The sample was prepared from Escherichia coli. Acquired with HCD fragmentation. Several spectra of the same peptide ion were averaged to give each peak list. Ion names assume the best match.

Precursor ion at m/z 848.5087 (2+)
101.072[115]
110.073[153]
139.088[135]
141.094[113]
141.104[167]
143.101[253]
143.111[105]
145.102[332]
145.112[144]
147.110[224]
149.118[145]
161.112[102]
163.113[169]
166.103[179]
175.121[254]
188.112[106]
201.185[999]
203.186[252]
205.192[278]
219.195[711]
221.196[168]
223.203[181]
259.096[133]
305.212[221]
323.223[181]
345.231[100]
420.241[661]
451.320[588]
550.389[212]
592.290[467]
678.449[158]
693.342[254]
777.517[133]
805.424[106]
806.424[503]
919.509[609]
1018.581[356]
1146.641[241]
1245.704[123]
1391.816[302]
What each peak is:
mz,ion
451.32,y1
550.39,y2
678.45,y3
777.52,y4
420.24,b1
592.29,b3
693.34,b4
806.42,b5
919.51,b6
1018.58,b7
1146.64,b8
1245.70,b9
101.07,immonium Q
305.21,cleaved tag
Proposed peptides:
1) (+304.21)-DGDTLLVQVK(+304.21)	99%
PTMs: an iTRAQ 8-plex tag on the N-terminus and an iTRAQ 8-plex tag on K10; Chemical formula: C61[13C]14H130N18[15N]2O23; Theoretical neutral mass: 1695.0028 Da; Cleavages seen: 8 of 9; Source protein: Outer membrane protein assembly factor BamA (bamA, P0A940); Position in protein: 80-89; Residues the ladder does not order: G2-D3